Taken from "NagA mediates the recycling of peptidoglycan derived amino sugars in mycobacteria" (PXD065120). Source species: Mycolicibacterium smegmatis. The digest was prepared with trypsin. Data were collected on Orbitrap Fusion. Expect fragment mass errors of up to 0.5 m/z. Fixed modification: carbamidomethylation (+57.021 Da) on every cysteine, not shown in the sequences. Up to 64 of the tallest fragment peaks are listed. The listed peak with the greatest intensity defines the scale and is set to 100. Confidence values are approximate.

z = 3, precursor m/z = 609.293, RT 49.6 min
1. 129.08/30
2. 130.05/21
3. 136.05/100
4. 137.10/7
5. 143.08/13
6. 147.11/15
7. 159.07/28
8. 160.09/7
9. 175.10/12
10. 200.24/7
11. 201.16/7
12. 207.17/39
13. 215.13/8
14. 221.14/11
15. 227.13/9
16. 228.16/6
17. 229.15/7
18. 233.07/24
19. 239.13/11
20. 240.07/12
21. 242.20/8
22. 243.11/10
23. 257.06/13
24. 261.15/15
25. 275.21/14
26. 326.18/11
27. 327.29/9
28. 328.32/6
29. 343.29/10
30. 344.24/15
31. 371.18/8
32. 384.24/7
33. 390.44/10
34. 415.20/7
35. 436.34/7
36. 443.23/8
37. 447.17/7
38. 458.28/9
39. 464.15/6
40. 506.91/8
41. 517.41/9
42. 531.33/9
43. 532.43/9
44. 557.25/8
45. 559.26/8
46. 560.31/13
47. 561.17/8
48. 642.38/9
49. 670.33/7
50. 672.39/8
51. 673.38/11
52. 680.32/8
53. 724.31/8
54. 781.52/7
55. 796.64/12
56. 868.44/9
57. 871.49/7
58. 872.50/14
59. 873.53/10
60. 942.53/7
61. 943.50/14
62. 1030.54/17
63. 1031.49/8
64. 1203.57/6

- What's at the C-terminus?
  Lysine, i.e. K.

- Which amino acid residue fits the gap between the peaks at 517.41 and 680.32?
  The gap is 162.91, which matches tyrosine (Y), residue mass 163.06.

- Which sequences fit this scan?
  AYPYEGNYSTYLEKK
Est. probability: 99%

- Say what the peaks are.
  129.08: y1-H2O, 136.05: immonium Y, 147.11: y1, 207.17: a2, 275.21: y2, 517.41: y4, 531.33: y13^3, 680.32: y5, 781.52: y6, 796.64: y13^2, 868.44: y7

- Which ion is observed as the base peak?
  The signal at m/z 136.05 is annotated immonium Y: the immonium ion of tyrosine.

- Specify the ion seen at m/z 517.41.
  m/z 517.41 is y4: the last 4 residues (LEKK), charge 1+.

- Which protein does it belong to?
  Energy-dependent translational throttle protein EttA (ettA, I7FI28), residues 233 to 247.